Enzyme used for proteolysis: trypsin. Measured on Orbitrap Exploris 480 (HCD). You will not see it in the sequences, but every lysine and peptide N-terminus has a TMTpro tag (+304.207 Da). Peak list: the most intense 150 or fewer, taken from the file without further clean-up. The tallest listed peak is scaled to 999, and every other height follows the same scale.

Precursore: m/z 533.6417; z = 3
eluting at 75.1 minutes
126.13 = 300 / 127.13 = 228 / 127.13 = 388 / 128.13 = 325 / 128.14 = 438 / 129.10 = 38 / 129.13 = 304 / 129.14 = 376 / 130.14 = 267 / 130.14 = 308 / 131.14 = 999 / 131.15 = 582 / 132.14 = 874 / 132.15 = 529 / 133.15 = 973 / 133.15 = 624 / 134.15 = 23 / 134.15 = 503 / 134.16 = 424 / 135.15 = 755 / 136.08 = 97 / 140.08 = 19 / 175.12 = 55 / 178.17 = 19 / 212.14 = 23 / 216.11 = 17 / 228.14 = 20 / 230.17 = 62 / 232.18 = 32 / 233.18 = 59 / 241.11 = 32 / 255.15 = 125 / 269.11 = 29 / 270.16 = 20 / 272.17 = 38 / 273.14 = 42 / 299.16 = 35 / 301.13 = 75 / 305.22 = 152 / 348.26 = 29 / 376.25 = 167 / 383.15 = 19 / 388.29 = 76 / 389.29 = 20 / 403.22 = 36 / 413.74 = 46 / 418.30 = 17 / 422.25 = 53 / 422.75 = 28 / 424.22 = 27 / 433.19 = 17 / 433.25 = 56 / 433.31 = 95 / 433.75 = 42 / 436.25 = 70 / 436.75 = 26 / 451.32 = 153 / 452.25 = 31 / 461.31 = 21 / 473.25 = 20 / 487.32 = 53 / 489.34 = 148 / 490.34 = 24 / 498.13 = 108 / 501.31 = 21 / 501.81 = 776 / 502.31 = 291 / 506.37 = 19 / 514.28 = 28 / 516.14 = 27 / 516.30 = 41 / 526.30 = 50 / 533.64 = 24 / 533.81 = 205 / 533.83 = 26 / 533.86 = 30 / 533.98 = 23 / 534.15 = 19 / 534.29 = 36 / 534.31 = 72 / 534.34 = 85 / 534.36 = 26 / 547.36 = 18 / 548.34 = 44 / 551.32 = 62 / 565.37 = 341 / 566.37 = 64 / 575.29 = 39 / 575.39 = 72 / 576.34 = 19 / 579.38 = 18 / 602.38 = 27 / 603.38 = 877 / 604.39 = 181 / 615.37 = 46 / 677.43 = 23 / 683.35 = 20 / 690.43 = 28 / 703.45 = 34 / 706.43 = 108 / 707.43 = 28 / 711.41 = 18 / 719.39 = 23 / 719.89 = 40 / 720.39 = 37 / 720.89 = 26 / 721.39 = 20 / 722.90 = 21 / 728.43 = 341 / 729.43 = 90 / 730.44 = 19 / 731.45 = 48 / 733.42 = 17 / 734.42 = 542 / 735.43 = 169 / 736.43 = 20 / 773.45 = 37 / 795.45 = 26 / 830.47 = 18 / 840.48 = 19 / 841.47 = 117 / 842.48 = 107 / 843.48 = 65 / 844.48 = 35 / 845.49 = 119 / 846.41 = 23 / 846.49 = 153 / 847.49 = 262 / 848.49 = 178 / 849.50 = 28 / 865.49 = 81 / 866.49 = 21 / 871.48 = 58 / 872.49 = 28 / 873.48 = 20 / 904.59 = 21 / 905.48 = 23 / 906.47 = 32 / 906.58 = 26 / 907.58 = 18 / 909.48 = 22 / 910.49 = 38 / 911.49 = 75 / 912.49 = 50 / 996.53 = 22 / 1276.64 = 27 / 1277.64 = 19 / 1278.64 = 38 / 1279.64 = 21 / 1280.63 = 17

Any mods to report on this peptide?
The answer is no.

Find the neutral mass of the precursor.
It comes to 1597.903 Da, via (m/z − 1.00728) × 3.

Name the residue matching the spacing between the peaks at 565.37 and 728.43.
Gap: 163.06 | Match: tyrosine (Y) | Residue mass: 163.06

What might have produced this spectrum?
- ALNMHYNK	0.99

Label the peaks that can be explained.
126.13 [reporter], 127.13 [reporter], 127.13 [reporter], 128.13 [reporter], 128.14 [reporter], 129.13 [reporter], 129.14 [reporter], 130.14 [reporter], 130.14 [reporter], 131.14 [reporter], 131.15 [reporter], 132.14 [reporter], 132.15 [reporter], 133.15 [reporter], 133.15 [reporter], 134.15 [reporter], 134.15 [reporter], 134.16 [reporter], 135.15 [reporter], 136.08 [immonium Y], 228.14 [int(LN)], 241.11 [int(MH-CO)], 269.11 [int(MH)], 273.14 [int(HY-CO)], 301.13 [int(HY)], 305.22 [tag ion], 348.26 [a1], 376.25 [b1], 383.15 [int(NMH)], 433.25 [y4^2+], 433.31 [y1-H2O], 433.75 [y4^2+ iso1], 436.25 [b5^2+], 436.75 [b5^2+ iso1], 451.32 [y1], 489.34 [b2], 490.34 [b2 iso1], 533.64 [prec^3+], 547.36 [y2-H2O], 548.34 [y2-NH3], 565.37 [y2], 566.37 [y2 iso1], 575.39 [a3], 603.38 [b3], 604.39 [b3 iso1], 706.43 [a4], 707.43 [a4 iso1], 711.41 [y3-NH3], 728.43 [y3], 729.43 [y3 iso1], 730.44 [y3 iso2], 734.42 [b4], 735.43 [b4 iso1], 736.43 [b4 iso2], 865.49 [y4], 866.49 [y4 iso1], 871.48 [b5], 872.49 [b5 iso1], 996.53 [y5]

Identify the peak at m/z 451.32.
The signal at m/z 451.32 is annotated y1: the last residue (K), charge 1+.

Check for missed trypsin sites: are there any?
No.

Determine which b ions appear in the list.
b1, b2, b3, b4 and b5.

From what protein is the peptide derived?
Prospero homeobox protein 1 (Prox1, P48437), residues 664 to 671.